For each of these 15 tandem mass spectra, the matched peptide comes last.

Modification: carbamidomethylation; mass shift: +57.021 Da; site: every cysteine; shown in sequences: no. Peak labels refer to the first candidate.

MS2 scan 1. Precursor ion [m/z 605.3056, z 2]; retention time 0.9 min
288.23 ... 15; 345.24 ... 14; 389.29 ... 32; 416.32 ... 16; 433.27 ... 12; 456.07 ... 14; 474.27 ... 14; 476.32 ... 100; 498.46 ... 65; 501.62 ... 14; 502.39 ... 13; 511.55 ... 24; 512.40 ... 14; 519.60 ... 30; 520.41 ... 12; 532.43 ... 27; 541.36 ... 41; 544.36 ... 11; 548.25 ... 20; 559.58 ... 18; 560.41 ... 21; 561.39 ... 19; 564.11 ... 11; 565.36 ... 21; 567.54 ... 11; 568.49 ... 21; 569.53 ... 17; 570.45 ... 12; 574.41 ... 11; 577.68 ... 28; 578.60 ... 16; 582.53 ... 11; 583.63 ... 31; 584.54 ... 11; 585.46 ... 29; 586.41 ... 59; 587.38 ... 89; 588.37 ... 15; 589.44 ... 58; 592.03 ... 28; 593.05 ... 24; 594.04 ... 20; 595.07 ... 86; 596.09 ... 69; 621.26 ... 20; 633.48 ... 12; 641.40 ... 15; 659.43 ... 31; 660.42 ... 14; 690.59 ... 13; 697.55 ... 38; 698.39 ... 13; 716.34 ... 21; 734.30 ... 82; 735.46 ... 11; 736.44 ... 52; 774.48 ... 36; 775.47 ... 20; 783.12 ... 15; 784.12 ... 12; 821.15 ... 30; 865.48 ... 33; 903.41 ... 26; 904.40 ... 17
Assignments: 288.23 y2; 345.24 b4; 389.29 y3; 433.27 y7²⁺; 474.27 b5; 476.32 y4; 541.36 y9²⁺; 589.44 y5; 621.26 b6; 716.34 b7-H2O; 734.30 b7; 735.46 b7 13C; 736.44 y6; 865.48 y7
Rank 1: GASEEFISTLR (confidence 0.99)
Calculated mass: 1208.6037 Da
Error: -5.8 ppm
Precursor neutral mass: 1208.597 Da

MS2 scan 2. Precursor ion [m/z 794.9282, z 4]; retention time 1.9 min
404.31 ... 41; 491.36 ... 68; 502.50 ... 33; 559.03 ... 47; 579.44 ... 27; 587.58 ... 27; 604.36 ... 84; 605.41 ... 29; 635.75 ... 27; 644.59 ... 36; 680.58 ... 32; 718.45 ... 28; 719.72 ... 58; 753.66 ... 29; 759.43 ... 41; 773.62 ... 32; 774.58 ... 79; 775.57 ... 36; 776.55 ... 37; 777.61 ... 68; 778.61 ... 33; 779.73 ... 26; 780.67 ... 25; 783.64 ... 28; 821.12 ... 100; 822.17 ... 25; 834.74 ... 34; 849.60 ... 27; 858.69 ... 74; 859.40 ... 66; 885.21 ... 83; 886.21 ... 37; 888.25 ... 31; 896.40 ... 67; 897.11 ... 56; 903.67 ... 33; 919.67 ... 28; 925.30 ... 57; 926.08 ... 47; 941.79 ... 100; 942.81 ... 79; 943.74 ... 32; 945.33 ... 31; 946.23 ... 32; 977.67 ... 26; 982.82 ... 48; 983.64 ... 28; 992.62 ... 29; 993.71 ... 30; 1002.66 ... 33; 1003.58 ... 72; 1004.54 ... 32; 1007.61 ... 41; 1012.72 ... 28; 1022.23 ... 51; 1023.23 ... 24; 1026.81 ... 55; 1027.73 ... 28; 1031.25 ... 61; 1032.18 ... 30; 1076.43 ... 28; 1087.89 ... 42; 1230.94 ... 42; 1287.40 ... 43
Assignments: 404.31 y4; 491.36 y5; 502.50 b10²⁺ or y10²⁺; 559.03 b11²⁺ or y11²⁺; 587.58 b12²⁺; 604.36 y6; 605.41 y6 13C; 644.59 b13²⁺; 774.58 y8 or b15²⁺; 888.25 b17²⁺; 897.11 y17²⁺; 993.71 y19-H2O²⁺ or y29³⁺; 1002.66 y19²⁺; 1003.58 y10 or b10; 1031.25 y20²⁺ or b20²⁺; 1087.89 y21²⁺ or b21²⁺; 1230.94 b24²⁺; 1287.40 b25²⁺
Rank 1: TPHIGDVVLAIGNPYNLGQTITQGIISATGR (confidence 0.90)
Calculated mass: 3175.6990 Da
Error: -4.8 ppm
Precursor neutral mass: 3175.684 Da

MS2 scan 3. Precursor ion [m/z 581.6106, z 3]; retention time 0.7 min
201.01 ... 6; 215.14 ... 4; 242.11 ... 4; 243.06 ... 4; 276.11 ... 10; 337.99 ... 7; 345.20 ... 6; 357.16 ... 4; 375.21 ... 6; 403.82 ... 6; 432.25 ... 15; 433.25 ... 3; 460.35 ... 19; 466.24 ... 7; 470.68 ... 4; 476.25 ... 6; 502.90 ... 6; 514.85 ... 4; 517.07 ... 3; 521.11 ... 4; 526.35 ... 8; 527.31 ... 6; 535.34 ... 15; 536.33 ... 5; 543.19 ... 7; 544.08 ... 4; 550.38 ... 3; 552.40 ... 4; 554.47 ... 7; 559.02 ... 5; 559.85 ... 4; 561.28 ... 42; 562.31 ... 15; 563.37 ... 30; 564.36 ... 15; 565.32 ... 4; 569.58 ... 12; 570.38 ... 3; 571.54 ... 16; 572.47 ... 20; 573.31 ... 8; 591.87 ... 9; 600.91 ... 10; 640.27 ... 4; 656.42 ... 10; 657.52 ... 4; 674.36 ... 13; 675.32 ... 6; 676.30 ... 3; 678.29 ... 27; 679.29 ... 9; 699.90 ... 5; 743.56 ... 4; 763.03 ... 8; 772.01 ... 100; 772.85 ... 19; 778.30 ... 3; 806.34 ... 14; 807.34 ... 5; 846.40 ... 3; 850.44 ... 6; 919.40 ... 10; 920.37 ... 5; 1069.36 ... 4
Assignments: 201.01 b2; 345.20 y3; 432.25 y4; 433.25 y4 13C; 470.68 b10²⁺; 535.34 b11²⁺; 561.28 y5; 562.31 y5 13C; 591.87 b12²⁺ or y11-H2O²⁺; 600.91 y11²⁺; 640.27 b7; 656.42 b13²⁺ or y6-H2O; 674.36 y6; 675.32 y6 13C; 699.90 b14²⁺; 743.56 y14²⁺; 763.03 y15-H2O²⁺; 772.01 y15²⁺; 1069.36 b11
Rank 1: AEGGNNPGKDEIESGLR (confidence 0.99)
Calculated mass: 1741.8231 Da
Error: -7.5 ppm
Precursor neutral mass: 1741.810 Da

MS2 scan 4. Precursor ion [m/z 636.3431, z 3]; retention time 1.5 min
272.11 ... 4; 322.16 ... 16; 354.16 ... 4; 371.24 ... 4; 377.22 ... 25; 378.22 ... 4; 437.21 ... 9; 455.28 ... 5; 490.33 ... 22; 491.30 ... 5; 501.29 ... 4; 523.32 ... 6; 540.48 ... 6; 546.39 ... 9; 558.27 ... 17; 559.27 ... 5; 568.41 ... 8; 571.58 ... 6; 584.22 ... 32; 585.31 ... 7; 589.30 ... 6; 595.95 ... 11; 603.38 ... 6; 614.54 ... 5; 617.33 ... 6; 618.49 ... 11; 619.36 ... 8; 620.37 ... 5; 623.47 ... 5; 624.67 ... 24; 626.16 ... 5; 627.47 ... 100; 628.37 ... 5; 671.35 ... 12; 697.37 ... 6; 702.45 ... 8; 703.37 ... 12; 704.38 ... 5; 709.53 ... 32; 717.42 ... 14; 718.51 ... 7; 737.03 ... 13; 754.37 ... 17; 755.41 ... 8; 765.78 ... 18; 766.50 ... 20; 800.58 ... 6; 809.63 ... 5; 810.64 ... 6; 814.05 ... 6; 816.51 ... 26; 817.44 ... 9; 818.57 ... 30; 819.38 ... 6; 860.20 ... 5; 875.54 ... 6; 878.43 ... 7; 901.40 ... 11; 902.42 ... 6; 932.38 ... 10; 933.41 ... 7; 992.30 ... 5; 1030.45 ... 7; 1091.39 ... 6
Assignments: 272.11 b3; 377.22 y3; 378.22 y3 13C; 490.33 y4; 491.30 y4 13C; 546.39 b12²⁺; 595.95 b13²⁺; 603.38 y5; 709.53 b15²⁺; 717.42 y6; 718.51 y6 13C; 737.03 y15²⁺; 765.78 b16²⁺; 816.51 y7; 817.44 y7 13C; 818.57 y16²⁺; 878.43 b9
Rank 1: SAIYGSDAIGGVVNIITTR (confidence 0.99)
Calculated mass: 1906.0160 Da
Error: -4.5 ppm
Precursor neutral mass: 1906.007 Da

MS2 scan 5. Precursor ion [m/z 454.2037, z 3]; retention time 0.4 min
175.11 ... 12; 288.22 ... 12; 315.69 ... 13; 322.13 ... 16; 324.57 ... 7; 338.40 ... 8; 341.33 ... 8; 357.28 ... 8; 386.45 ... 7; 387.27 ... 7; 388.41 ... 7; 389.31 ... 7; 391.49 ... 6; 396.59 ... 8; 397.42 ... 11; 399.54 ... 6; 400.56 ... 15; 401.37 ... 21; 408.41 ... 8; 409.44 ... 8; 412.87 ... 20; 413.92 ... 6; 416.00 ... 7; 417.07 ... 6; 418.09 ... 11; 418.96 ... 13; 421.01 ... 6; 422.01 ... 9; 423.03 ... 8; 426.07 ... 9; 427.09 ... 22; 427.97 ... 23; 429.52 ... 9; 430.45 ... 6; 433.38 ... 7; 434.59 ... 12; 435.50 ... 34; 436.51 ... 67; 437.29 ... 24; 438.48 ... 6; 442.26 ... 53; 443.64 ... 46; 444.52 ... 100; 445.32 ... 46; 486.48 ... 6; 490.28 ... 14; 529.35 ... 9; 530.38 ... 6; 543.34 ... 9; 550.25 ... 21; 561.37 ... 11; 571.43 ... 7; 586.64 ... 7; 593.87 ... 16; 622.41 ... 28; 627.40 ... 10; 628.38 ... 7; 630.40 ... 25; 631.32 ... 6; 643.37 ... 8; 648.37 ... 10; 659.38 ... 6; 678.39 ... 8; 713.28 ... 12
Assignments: 357.28 b6²⁺; 389.31 y3; 436.51 b8²⁺; 490.28 y4; 543.34 y5-H2O; 550.25 b5; 561.37 y5; 648.37 y6; 713.28 b6
Rank 1: VGDDYYSATQNK (confidence 0.99)
Calculated mass: 1359.5943 Da
Error: -3.7 ppm
Precursor neutral mass: 1359.589 Da

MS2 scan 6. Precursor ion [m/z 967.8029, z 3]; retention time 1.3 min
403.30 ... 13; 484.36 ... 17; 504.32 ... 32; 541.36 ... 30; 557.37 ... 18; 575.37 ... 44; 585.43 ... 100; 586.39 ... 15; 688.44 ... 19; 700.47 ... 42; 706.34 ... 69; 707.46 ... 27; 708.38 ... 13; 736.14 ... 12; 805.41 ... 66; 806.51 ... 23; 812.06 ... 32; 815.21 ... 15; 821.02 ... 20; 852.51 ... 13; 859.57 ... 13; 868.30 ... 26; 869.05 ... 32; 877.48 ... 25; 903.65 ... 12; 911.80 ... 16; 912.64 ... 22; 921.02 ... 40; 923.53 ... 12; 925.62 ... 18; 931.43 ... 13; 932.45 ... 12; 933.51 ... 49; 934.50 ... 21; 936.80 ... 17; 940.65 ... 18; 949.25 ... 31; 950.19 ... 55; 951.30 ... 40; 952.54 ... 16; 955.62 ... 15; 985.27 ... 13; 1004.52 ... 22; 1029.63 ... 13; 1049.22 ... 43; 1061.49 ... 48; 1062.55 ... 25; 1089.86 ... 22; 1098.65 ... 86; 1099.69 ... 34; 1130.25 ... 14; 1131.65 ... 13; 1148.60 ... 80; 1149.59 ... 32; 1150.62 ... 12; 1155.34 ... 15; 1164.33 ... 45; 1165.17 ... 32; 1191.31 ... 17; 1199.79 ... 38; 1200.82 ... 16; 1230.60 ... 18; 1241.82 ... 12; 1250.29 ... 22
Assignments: 403.30 y3; 504.32 y4; 557.37 y5-H2O; 575.37 y5; 706.34 y6; 707.46 y6 13C; 805.41 y7; 806.51 y7 13C; 812.06 b15-H2O²⁺; 821.02 b15²⁺; 877.48 b16²⁺; 921.02 b17²⁺; 933.51 y8; 934.50 y8 13C; 940.65 b18-H2O²⁺; 985.27 b19²⁺; 1004.52 y9; 1029.63 y19²⁺; 1049.22 b20²⁺; 1061.49 y10; 1062.55 y10 13C; 1098.65 b21²⁺; 1148.60 y11; 1149.59 y11 13C; 1164.33 b22²⁺; 1199.79 b23²⁺; 1230.60 y23²⁺; 1250.29 b24²⁺
Rank 1: AEIESNTVICHGVETLSGAQVMATDLR (confidence 0.90)
Calculated mass: 2900.4008 Da
Error: -4.8 ppm
Precursor neutral mass: 2900.387 Da

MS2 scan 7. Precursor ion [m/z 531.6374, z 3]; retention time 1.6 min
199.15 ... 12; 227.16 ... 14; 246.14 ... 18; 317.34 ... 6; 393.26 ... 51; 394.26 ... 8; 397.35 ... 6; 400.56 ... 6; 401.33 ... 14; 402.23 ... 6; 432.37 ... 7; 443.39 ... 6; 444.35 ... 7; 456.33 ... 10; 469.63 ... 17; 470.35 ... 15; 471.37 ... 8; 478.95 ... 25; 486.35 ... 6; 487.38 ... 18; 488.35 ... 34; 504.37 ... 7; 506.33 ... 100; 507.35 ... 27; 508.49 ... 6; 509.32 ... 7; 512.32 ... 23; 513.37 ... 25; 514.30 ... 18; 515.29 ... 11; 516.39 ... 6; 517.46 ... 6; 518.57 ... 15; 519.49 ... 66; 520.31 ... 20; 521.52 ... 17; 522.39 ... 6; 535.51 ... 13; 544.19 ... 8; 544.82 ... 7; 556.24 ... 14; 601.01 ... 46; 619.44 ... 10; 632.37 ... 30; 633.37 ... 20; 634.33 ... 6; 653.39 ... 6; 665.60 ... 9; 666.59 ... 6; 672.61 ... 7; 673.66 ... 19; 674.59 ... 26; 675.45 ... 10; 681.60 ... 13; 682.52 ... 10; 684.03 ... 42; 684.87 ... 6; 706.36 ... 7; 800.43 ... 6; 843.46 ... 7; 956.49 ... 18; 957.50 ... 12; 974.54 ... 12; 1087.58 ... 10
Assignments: 199.15 a2; 227.16 b2; 246.14 y2; 393.26 y3; 394.26 y3 13C; 397.35 y7²⁺; 443.39 b4; 444.35 b8²⁺; 478.95 b9-H2O²⁺; 506.33 y4; 507.35 y4 13C; 519.49 y9²⁺; 535.51 b10-H2O²⁺; 556.24 b5; 601.01 b11²⁺; 619.44 y5; 653.39 b6; 665.60 b12-H2O²⁺; 674.59 b12²⁺; 684.03 y12²⁺; 706.36 y6; 800.43 b7; 956.49 b9-H2O; 957.50 b9-H2O 13C; 974.54 b9; 1087.58 b10
Rank 1: LISELPFSSLIFAR (confidence 0.99)
Calculated mass: 1591.8974 Da
Error: -4.4 ppm
Precursor neutral mass: 1591.890 Da

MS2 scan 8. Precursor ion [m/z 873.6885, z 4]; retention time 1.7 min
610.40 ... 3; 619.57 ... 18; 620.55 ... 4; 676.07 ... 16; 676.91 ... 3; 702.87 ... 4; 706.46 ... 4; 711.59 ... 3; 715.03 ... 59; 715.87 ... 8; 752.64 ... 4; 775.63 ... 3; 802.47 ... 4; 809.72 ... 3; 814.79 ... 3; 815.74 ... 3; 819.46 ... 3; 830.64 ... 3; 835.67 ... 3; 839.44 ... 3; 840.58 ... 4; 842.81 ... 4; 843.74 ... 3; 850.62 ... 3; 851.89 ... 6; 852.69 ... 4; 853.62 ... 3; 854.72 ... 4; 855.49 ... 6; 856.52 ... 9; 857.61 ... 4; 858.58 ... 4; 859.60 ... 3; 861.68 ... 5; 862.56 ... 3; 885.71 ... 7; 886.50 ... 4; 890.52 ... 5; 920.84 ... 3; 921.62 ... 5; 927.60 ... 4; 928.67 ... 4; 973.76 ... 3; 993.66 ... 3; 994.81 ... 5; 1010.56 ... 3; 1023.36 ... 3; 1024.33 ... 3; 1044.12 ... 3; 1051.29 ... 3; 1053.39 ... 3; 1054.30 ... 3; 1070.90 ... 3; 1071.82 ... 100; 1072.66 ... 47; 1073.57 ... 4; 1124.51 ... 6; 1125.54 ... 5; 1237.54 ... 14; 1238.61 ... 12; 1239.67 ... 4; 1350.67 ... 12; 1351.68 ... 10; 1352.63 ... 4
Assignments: 619.57 b11²⁺; 676.07 b12²⁺; 715.03 y19³⁺; 1010.56 b9; 1071.82 y19²⁺; 1124.51 b10; 1125.54 b10 13C; 1237.54 b11; 1238.61 b11 13C; 1350.67 b12; 1351.68 b12 13C
Rank 1: YFSALEEGINLLPGFAPELQGVYIEEHDGRK (confidence 0.90)
Calculated mass: 3490.7409 Da
Error: -4.6 ppm
Precursor neutral mass: 3490.725 Da

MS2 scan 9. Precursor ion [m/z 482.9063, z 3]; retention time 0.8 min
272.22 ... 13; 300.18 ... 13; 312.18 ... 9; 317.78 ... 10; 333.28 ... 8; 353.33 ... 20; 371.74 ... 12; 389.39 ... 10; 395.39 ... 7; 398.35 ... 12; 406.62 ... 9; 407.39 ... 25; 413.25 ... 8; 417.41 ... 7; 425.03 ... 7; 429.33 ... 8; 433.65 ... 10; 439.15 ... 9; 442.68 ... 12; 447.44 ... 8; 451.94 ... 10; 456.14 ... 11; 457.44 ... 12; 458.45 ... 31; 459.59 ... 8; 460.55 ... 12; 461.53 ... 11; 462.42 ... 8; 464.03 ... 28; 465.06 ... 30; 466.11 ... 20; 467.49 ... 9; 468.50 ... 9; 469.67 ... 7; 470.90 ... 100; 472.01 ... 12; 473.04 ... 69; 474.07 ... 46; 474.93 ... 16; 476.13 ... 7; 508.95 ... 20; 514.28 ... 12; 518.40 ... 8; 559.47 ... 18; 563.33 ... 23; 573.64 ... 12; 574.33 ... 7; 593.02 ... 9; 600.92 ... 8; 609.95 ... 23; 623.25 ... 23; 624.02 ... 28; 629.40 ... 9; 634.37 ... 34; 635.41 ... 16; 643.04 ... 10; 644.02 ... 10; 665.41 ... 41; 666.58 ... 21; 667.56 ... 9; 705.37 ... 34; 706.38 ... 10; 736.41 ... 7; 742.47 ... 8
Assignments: 312.18 b3-H2O; 333.28 y2; 353.33 y6²⁺; 371.74 b7²⁺; 407.39 b8²⁺; 413.25 b4-H2O; 458.45 y8²⁺; 508.95 y9²⁺; 514.28 b5-H2O; 559.47 y10²⁺; 563.33 y4; 600.92 y11-H2O²⁺; 609.95 y11²⁺; 629.40 b6; 634.37 y5; 635.41 y5 13C; 705.37 y6; 706.38 y6 13C; 742.47 b7
Rank 1: EVTTTPLAADDWK (confidence 0.99)
Calculated mass: 1445.7038 Da
Error: -4.7 ppm
Precursor neutral mass: 1445.697 Da

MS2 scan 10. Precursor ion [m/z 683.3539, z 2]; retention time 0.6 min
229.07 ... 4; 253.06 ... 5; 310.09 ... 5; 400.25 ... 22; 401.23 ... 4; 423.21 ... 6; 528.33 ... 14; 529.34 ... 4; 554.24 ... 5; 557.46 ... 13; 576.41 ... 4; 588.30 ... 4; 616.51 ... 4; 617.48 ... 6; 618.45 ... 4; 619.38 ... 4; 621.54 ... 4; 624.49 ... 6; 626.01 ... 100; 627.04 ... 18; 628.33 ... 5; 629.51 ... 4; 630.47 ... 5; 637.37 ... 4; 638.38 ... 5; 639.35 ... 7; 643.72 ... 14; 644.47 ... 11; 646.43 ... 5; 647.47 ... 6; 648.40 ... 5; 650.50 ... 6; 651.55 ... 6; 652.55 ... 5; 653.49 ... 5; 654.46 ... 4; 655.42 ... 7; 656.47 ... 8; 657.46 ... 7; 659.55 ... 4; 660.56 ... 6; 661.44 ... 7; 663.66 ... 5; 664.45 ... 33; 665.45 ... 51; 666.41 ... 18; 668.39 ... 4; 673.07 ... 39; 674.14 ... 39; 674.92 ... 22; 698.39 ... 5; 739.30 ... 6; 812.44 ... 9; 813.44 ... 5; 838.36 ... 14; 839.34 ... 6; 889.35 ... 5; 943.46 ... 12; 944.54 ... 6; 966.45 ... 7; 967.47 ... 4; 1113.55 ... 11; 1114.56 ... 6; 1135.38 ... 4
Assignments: 253.06 b2; 310.09 b3; 400.25 y3; 401.23 y3 13C; 423.21 b4; 528.33 y4; 529.34 y4 13C; 554.24 b5; 557.46 y10²⁺; 626.01 y11²⁺; 668.39 b6; 674.14 p-H2O²⁺; 698.39 y6; 739.30 b7; 812.44 y7; 813.44 y7 13C; 838.36 b8; 839.34 b8 13C; 943.46 y8; 944.54 y8 13C; 966.45 b9; 967.47 b9 13C; 1113.55 y10; 1114.56 y10 13C
Rank 1: DHGLMNAVKPQR (confidence 0.99)
Calculated mass: 1364.6983 Da
Error: -3.7 ppm
Precursor neutral mass: 1364.693 Da

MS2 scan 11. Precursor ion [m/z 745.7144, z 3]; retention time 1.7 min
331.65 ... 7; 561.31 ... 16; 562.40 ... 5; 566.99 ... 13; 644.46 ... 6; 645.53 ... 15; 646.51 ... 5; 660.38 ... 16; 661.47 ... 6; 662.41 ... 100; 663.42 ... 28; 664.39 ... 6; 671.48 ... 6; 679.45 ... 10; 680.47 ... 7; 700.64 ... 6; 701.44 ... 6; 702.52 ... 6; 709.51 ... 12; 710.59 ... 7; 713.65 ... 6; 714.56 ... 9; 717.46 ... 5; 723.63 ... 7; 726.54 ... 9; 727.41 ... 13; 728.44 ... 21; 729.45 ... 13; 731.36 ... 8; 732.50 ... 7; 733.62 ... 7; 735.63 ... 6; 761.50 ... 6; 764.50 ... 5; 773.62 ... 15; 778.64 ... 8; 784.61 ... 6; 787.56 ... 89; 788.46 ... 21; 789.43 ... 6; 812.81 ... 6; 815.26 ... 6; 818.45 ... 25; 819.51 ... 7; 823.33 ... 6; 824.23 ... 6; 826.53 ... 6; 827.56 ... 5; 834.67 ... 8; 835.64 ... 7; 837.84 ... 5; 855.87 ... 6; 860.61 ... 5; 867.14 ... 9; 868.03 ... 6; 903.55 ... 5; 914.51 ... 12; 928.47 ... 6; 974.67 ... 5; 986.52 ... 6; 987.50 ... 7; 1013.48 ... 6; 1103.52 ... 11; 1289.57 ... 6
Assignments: 561.31 b5; 562.40 b5 13C; 566.99 y9²⁺; 644.46 y5-H2O; 645.53 b11²⁺; 660.38 b6; 661.47 b6 13C; 662.41 y5; 663.42 y5 13C; 709.51 b12²⁺; 761.50 y6; 787.56 b14²⁺; 818.45 y7; 819.51 y7 13C; 903.55 b8; 974.67 b17²⁺; 1103.52 b10; 1289.57 b11
Rank 1: WGFAVVENSLWQGVPNYLR (confidence 0.99)
Calculated mass: 2234.1273 Da
Error: -2.6 ppm
Precursor neutral mass: 2234.121 Da

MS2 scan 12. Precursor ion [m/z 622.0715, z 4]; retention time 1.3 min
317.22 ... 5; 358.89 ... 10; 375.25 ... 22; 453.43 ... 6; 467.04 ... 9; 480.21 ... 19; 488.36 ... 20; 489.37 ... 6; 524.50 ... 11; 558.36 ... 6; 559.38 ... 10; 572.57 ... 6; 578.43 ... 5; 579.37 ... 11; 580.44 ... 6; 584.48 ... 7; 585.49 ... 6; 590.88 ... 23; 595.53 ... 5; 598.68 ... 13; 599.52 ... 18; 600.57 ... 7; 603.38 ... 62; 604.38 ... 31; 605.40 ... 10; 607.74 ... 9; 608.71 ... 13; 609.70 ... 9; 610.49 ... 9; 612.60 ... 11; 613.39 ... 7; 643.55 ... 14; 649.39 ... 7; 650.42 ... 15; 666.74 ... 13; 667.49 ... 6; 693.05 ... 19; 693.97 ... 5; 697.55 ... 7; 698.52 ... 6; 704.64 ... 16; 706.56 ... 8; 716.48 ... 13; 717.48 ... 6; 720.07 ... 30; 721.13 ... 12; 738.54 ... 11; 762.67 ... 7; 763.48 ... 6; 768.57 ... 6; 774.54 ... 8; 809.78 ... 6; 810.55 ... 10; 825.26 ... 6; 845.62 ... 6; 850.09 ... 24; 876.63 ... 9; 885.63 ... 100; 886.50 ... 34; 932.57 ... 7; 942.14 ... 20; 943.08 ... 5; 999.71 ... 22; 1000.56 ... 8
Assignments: 358.89 y6²⁺; 375.25 y3; 488.36 y4; 489.37 y4 13C; 524.50 y9²⁺; 590.88 b15³⁺; 603.38 y5; 604.38 y5 13C; 693.05 y12²⁺; 704.64 b18³⁺; 716.48 y6; 717.48 y6 13C; 720.07 b12²⁺; 768.57 b13²⁺; 850.09 b14²⁺; 876.63 b15-H2O²⁺; 885.63 b15²⁺; 932.57 y8-H2O; 942.14 b16²⁺; 999.71 b17²⁺
Rank 1: EKDLSWITQHAEPYAIDITVR (confidence 0.90)
Calculated mass: 2484.2649 Da
Error: -3.2 ppm
Precursor neutral mass: 2484.257 Da

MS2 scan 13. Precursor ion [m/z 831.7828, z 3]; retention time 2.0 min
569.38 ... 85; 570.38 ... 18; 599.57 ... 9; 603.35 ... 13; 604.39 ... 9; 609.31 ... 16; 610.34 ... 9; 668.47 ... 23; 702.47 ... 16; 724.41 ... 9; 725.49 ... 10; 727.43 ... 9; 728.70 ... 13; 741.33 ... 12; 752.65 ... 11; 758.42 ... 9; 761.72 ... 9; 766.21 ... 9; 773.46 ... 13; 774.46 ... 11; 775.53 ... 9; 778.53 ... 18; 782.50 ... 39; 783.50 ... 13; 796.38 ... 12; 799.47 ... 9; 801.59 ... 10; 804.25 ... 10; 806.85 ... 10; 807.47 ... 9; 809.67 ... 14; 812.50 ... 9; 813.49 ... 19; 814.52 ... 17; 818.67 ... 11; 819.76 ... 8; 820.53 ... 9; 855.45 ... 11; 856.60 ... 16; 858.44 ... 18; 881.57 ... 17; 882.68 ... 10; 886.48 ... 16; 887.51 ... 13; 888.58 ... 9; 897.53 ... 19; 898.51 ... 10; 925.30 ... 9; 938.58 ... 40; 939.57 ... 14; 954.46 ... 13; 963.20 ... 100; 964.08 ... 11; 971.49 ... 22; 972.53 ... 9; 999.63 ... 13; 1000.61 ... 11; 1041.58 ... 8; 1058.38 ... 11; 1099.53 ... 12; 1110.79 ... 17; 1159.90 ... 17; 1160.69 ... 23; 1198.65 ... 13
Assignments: 569.38 y5; 570.38 y5 13C; 668.47 y6; 778.53 b15²⁺; 782.50 y7; 783.50 y7 13C; 818.67 y16²⁺; 856.60 b17²⁺; 858.44 b8; 881.57 y8; 882.68 y8 13C; 938.58 y9; 939.57 y9 13C; 963.20 b19²⁺; 971.49 b9; 972.53 b9 13C; 1099.53 b11; 1110.79 b22²⁺; 1198.65 b12
Rank 1: CDLIADGIIGAVEEVGVNVPVVVR (confidence 0.90)
Calculated mass: 2492.3309 Da
Error: -1.7 ppm
Precursor neutral mass: 2492.327 Da

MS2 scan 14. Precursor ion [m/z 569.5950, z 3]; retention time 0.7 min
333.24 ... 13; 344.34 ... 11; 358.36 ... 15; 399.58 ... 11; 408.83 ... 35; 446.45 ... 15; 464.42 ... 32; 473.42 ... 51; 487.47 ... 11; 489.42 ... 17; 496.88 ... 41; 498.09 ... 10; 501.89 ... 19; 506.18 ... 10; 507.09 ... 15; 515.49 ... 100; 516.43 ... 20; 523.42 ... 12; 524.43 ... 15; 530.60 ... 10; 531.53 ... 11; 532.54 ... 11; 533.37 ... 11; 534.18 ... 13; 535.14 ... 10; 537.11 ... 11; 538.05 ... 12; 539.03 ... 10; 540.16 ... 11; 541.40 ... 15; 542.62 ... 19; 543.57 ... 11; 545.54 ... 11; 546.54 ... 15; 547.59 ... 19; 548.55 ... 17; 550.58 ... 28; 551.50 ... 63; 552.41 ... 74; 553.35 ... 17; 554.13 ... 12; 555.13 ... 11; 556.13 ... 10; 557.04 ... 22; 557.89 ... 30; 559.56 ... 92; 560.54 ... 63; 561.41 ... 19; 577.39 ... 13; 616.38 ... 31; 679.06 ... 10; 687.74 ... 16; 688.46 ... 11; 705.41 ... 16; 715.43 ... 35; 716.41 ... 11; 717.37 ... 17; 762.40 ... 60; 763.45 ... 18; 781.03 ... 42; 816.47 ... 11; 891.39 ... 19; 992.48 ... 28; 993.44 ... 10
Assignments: 333.24 y2; 358.36 b6²⁺; 408.83 b7²⁺; 446.45 y7²⁺; 464.42 b8-H2O²⁺; 473.42 b8²⁺; 496.88 y8²⁺; 501.89 b9²⁺; 546.54 y9²⁺; 577.39 y4; 616.38 b5; 705.41 y5; 715.43 b6; 716.41 b6 13C; 762.40 y6; 763.45 y6 13C; 781.03 b13²⁺; 816.47 b7; 891.39 y7; 992.48 y8; 993.44 y8 13C
Rank 1: RLGCEVTEGQDEWK (confidence 0.99)
Calculated mass: 1705.7730 Da
Error: -5.7 ppm
Precursor neutral mass: 1705.763 Da

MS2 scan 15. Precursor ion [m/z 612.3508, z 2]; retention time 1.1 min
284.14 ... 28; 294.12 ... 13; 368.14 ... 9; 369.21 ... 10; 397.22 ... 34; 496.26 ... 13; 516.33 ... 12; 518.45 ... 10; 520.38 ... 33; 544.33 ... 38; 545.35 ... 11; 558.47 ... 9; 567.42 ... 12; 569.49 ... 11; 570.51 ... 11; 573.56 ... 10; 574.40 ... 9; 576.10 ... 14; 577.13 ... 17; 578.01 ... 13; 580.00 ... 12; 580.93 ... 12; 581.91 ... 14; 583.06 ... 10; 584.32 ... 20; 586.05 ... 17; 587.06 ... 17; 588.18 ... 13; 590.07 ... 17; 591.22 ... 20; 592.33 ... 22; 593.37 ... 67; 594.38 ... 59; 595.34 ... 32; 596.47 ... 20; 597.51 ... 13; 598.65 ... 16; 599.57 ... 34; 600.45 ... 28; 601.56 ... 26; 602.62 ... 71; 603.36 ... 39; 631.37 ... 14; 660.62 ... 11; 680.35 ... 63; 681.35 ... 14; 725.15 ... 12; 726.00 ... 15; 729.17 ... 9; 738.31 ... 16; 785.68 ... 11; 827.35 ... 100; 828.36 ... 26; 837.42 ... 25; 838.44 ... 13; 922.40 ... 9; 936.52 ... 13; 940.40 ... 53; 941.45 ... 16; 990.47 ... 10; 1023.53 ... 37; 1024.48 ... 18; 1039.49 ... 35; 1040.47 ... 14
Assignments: 284.14 b3; 369.21 a4; 397.22 b4 or y3; 496.26 y4; 520.38 y9²⁺; 544.33 b5; 545.35 b5 13C; 593.37 y5; 603.36 p-H2O²⁺; 631.37 b6; 680.35 y6; 681.35 y6 13C; 827.35 y7; 828.36 y7 13C; 922.40 y8-H2O; 940.40 y8; 941.45 y8 13C; 990.47 b9; 1039.49 y9; 1040.47 y9 13C
Rank 1: AIVIFSPVYSK (confidence 0.95)
Calculated mass: 1222.6962 Da
Error: -7.4 ppm
Precursor neutral mass: 1222.687 Da

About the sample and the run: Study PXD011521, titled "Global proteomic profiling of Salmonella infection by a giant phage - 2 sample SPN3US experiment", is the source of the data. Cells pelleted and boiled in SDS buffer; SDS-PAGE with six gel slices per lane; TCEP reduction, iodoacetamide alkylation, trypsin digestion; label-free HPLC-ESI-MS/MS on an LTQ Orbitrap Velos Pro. The enzyme used for digestion was trypsin. The experiment used LTQ Orbitrap Velos as its mass spectrometer. Fragment m/z values are accurate only to about 0.5.